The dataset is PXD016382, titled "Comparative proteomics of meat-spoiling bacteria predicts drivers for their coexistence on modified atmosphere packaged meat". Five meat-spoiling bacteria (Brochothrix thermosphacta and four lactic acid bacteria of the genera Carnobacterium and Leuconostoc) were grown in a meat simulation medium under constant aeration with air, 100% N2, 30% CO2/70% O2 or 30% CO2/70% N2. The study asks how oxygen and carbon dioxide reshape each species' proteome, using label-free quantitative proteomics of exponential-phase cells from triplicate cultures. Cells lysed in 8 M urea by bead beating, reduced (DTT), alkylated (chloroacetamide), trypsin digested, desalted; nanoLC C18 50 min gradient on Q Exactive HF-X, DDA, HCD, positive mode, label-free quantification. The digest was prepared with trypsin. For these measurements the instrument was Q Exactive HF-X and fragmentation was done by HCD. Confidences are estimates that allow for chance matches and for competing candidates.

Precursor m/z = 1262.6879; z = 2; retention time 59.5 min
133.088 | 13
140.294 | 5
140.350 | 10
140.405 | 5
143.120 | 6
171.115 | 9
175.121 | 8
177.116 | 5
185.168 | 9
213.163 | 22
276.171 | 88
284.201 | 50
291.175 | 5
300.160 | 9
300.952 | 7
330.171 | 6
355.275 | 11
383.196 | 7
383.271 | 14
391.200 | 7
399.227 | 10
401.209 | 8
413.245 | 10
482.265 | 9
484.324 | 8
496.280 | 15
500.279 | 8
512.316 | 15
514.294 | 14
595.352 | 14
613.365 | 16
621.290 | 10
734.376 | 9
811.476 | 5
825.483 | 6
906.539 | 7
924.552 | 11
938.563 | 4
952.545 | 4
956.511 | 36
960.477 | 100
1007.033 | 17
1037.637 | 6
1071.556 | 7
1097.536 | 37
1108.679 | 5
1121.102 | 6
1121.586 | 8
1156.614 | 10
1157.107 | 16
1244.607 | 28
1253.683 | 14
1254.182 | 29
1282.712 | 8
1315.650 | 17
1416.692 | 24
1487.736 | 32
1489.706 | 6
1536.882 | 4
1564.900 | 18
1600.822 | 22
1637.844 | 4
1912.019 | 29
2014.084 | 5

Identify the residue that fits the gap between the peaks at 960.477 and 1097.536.
Taking the difference yields 137.059, in agreement with histidine (H), residue mass 137.059.

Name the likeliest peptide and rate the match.
IVAVETPTLLATAFHPELTEDTR [very strong]

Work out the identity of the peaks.
internal VA-CO (143.12), internal VA (171.12), y1 (175.12), a2 (185.17), b2 (213.16), y2 (276.17), b3 (284.20), internal AVE (300.16), internal VET (330.17), a4 (355.28), b4 (383.27), y3 (391.20), internal VAVE (399.23), internal AVET (401.21), internal TPTL (413.25), a5 (484.32), b5 (512.32), b6-H2O (595.35), b6 (613.37), y5 (621.29), y6 (734.38), b8 (811.48), b9-H2O (906.54), b9 (924.55), b18(2+) (952.55), y17(2+) (956.51), y8 (960.48), y18(2+) (1007.03), b10 (1037.64), y19(2+) (1071.56), y9 (1097.54), b11 (1108.68), y21(2+) (1156.61), y21(2+) iso1 (1157.11), y10 (1244.61), precursor-H2O(2+) (1253.68), precursor-NH3(2+) (1254.18), y11 (1315.65), y12 (1416.69), y13 (1487.74), b15 (1564.90), y14 (1600.82), y17 (1912.02)

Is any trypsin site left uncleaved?
Zero missed sites.

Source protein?
glutaminase (pdxT, A0A1D2L149, Brochothrix thermosphacta), residues 152 to 174.

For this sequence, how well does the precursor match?
The calculated m/z is 1262.6683, so the error is +15.5 ppm.